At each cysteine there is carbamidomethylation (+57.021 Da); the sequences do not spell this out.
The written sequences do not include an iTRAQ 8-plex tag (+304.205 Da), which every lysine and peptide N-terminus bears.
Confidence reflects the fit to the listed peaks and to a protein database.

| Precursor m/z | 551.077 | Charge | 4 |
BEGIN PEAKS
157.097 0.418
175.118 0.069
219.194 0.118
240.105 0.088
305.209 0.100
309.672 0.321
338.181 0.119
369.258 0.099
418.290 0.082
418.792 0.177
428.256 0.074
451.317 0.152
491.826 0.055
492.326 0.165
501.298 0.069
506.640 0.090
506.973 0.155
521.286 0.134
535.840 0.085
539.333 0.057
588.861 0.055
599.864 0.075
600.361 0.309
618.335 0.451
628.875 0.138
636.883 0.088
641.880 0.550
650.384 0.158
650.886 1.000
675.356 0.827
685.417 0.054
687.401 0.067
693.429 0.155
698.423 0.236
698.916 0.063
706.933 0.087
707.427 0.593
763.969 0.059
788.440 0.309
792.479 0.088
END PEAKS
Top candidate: KVFSETLLGPAQFR
Match confidence: 99%
Modified residues: only the fixed ones; Calculated mass: 2200.2829 Da; Intensity explained: 72%; Backbone bonds with an ion: 11 of 13; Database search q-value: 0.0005; Neutral mass: 2200.279 Da; Order not fixed by the main ion series: A11-F13
Labelled peaks: b_6++ = 650.886, y_6 = 675.356, b_7++ = 707.427, b_6-H2O++ = 641.880, y_5 = 618.335, y_5++ = 309.672, b_5++ = 600.361, y_7 = 788.440, b_7-H2O++ = 698.423, b_2++ = 418.792, b_3++ = 492.326, y_4 = 521.286, y_6++ = 338.181, cleaved tag = 305.209, b_1++ = 369.258, b_9++ = 792.479, b_4++ = 535.840, y_1 = 175.118, b_7-NH3++ = 698.916, b_8++ = 763.969

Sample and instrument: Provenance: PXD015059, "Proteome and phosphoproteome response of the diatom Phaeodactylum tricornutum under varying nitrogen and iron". Source species: Phaeodactylum tricornutum. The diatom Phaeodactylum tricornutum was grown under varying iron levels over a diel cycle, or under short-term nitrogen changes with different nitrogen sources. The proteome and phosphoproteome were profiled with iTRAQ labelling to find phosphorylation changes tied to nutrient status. Conditions of this sample: material: cells. Digestion enzyme: trypsin. These spectra were measured on LTQ Orbitrap Velos.